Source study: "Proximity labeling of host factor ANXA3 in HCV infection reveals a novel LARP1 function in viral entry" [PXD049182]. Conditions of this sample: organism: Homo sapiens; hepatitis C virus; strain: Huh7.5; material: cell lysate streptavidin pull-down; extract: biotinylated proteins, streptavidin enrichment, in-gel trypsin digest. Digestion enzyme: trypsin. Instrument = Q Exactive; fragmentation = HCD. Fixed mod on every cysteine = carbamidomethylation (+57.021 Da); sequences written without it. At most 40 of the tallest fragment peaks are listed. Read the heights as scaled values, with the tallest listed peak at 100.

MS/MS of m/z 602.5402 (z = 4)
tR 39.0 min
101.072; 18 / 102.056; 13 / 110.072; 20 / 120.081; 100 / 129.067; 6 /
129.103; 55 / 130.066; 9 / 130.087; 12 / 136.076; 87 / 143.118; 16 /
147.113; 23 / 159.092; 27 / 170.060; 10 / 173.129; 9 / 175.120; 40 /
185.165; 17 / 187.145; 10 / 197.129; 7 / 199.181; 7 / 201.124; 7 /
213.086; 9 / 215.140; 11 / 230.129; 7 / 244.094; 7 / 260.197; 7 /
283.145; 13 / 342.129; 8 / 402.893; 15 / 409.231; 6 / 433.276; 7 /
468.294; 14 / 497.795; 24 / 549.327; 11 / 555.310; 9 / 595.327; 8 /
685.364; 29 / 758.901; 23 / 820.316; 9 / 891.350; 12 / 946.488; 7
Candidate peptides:
* KM[+15.9949]EDGADGAFYPDEIQRPPVR - 0.90
Chemical formula: C104H159N29O35S; Calculated monoisotopic mass: 2406.1274 Da; Precursor error: +1.8 ppm; Backbone bonds with an ion: 9 of 20; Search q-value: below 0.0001; Protein: Isoform 2 of Tax1-binding protein 1 (TAX1BP1, Q86VP1-2); Location: 601-621
Assignments: 101.072 = Q immonium, 102.056 = E immonium, 120.081 = F immonium, 129.067 = GA internal, 136.076 = Y immonium, 175.120 = y1, 197.129 = PV internal, 213.086 = PD internal, 244.094 = DGA internal, 342.129 = PDE internal, 402.893 = y10^3+, 433.276 = y7^2+, 468.294 = y4, 497.795 = y8^2+, 555.310 = y9^2+, 595.327 = y10-NH3^2+, 685.364 = y11^2+, 758.901 = y12^2+, 820.316 = b8, 891.350 = b9